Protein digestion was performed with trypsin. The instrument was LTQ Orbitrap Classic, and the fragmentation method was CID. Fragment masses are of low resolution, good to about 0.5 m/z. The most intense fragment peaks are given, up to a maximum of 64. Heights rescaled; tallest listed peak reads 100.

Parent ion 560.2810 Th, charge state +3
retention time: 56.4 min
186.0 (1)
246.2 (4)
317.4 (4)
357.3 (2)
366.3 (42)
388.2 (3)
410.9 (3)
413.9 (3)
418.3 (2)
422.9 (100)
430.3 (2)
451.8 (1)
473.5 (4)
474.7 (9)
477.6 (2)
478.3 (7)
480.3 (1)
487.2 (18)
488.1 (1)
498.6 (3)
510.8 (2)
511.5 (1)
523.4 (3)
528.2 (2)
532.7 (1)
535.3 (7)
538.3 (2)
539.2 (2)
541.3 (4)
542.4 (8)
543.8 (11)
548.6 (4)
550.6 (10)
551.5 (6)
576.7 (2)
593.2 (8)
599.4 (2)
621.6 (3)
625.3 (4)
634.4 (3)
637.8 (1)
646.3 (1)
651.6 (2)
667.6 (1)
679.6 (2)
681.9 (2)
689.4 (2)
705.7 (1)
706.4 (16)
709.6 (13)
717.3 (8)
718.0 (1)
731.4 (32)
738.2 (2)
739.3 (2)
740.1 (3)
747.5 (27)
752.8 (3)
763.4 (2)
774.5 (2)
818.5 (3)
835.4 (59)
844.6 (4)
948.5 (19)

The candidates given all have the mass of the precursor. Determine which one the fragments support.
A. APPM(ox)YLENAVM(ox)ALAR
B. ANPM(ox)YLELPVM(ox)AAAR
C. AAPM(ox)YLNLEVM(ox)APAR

Option: B; peptide: ANPM(ox)YLELPVM(ox)AAAR.

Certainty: very high, 99%
Identified fragments: y8++ (422.9); b7+ (835.4); y7++ (366.3); y7+ (731.4); y13++ (747.5); b8+ (948.5); y9++ (487.2); b6+ (706.4); y10++ (543.8); b8++ (474.7); b5+ (593.2); b13++ (717.3); y9-H2O++ (478.3); y5+ (535.3); y11++ (625.3); y3+ (317.4); y8+ (844.6); y2+ (246.2); b9++ (523.4); y4+ (388.2); y6+ (634.4); b7++ (418.3)